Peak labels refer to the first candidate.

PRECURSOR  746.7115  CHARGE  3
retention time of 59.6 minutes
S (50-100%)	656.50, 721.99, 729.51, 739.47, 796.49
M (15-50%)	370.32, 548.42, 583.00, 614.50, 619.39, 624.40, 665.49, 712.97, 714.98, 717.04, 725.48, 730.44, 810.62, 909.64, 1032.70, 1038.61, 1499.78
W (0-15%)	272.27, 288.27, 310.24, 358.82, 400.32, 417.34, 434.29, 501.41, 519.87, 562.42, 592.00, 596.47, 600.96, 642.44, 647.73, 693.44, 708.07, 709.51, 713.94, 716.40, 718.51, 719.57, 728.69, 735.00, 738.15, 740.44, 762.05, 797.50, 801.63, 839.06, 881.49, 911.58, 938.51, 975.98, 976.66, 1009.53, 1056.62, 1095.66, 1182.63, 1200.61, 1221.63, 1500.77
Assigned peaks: {"288.27": "y2", "417.34": "y3", "642.44": "y5", "739.47": "y6", "370.32": "y6++", "796.49": "y7", "909.64": "y8", "1056.62": "y9", "1200.61": "y11", "600.96": "y11++", "762.05": "y14++", "810.62": "y15++", "976.66": "y18++", "434.29": "b2", "562.42": "b3", "619.39": "b4", "310.24": "b4++", "716.40": "b5", "358.82": "b5++", "1038.61": "b8", "1095.66": "b9", "548.42": "b9++", "1182.63": "b10", "721.99": "b12++", "1499.78": "b13", "911.58": "b16++", "975.98": "b17++", "1032.70": "b18++", "400.32": "y3-NH3", "624.40": "y5-H2O", "801.63": "y15-H2O++", "583.00": "b10-H2O++", "656.50": "b11-H2O++", "712.97": "b12-H2O++", "519.87": "y9-H2O++ or b8++", "592.00": "b10++ or y11-H2O++", "740.44": "y6 isotope", "797.50": "y7 isotope", "1500.77": "b13 isotope"}
Likeliest peptide: [+229.1629]-GM[+15.9949]QGPPPQGSM[+15.9949]LGPPQELR (near certain, 99%)
PTMs: a TMT 6/10/11-plex tag on the N-terminus, oxidation on M2 and oxidation on M11
Formula: C92[13C]4H157N26[15N]O30S2
Calculated mass: 2237.1136 Da
Share of listed intensity explained: 69%
Backbone bonds with an ion: 15 of 18
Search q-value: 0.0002
Taxon: Homo sapiens
Precursor neutral mass: 2237.113 Da
Order not fixed by the main ion series: P6-Q8, P15-Q16

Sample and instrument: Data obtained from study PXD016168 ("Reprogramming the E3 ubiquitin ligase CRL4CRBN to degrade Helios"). In terms of species, the sample is from Homo sapiens. Conditions of this sample: run type: fraction series; strain: Jurkat; material: cells; health: T-cell acute lymphoblastic leukemia cell line; time: 4 hours; tmt channels: vehicle (DMSO) x3, ALV1 1 µM, ALV2 1 µM; fraction: 24. The proteins were cleaved with trypsin. The peptide ions were fragmented by CID; the mass spectrometer was Orbitrap Fusion Lumos. MS2 resolution: low (0.5 m/z tolerance).